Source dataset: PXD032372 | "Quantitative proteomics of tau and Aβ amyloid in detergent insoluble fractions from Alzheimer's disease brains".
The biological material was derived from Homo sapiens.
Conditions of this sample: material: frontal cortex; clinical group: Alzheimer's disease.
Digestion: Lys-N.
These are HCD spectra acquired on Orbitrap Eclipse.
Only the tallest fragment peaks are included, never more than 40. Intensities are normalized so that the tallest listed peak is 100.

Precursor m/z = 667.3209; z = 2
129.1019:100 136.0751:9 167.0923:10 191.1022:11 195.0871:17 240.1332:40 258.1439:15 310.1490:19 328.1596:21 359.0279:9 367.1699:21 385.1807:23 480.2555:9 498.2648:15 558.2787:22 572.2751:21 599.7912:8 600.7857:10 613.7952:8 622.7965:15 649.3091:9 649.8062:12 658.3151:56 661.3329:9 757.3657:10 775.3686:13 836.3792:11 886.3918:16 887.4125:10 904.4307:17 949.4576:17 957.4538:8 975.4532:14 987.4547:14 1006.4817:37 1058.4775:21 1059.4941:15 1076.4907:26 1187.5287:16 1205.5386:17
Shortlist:
  KETAENYLGHTA	99%
Chemical formula: C57H88N16O21 | Explained intensity: 69% | Taxon: Homo sapiens | Observed mass: 1332.627 Da
Ion assignments: 136.0751: immonium Y | 167.0923: internal GH-CO | 191.1022: y2 | 195.0871: internal GH | 240.1332: b2-H2O | 258.1439: b2 | 310.1490: y3-H2O | 328.1596: y3 | 367.1699: y4-H2O | 385.1807: y4 | 480.2555: y5-H2O | 498.2648: y5 | 572.2751: b10++ | 613.7952: b11-H2O++ | 622.7965: b11++ | 658.3151: precursor-H2O++ | 661.3329: y6 | 757.3657: y7-H2O | 775.3686: y7 | 836.3792: b7 | 886.3918: y8-H2O | 949.4576: b8 | 975.4532: y9 | 1006.4817: b9 | 1058.4775: y10-H2O | 1076.4907: y10 | 1187.5287: y11-H2O | 1205.5386: y11